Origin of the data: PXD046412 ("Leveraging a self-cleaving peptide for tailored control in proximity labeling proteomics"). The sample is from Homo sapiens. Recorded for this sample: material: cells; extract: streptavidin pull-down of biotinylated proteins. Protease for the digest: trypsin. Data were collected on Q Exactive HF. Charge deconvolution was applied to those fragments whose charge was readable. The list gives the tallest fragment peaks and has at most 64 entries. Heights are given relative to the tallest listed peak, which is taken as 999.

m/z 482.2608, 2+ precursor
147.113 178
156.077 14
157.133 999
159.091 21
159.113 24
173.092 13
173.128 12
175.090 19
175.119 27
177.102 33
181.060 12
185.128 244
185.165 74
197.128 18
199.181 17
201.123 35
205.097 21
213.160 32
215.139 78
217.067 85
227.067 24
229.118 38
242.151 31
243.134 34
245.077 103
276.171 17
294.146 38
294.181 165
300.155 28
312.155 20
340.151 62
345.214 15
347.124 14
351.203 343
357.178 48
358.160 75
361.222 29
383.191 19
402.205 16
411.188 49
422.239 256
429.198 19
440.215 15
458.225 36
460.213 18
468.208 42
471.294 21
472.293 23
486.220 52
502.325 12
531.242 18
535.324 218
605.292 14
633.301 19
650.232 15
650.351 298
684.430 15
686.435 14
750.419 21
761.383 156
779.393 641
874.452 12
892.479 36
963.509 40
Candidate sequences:
1) ALEDLAGFK, 0.50
2) AIEDLAGFK, 0.50
The sequence fits with Ile and with Leu.
Neutral mass: 962.507 Da
Peaks accounted for (first sequence):
| m/z | ion |
|---|---|
| 157.133 | a2 |
| 779.393 | y7 |
| 351.203 | y3 |
| 650.351 | y6 |
| 422.239 | y4 |
| 185.128 | b2 |
| 535.324 | y5 |
| 147.113 | y1 |
| 294.181 | y2 |
| 761.383 | y7-H2O |
| 245.077 | int. ED |
| 215.139 | int. LE-CO |
| 358.160 | int. LED |
| 340.151 | int. LED-H2O |
| 411.188 | b4-H2O |
| 357.178 | int. DLAG |
| 963.509 | parent |
| 229.118 | int. DL |
| 892.479 | y8 |
| 201.123 | int. DL-CO |
| 243.134 | int. LE |
| 177.102 | int. GF-CO |
| 242.151 | int. LAG |
| 300.155 | int. DLA |
| 227.067 | int. ED-H2O |
| 205.097 | int. GF |
| 429.198 | b4 |
| 276.171 | y2-H2O |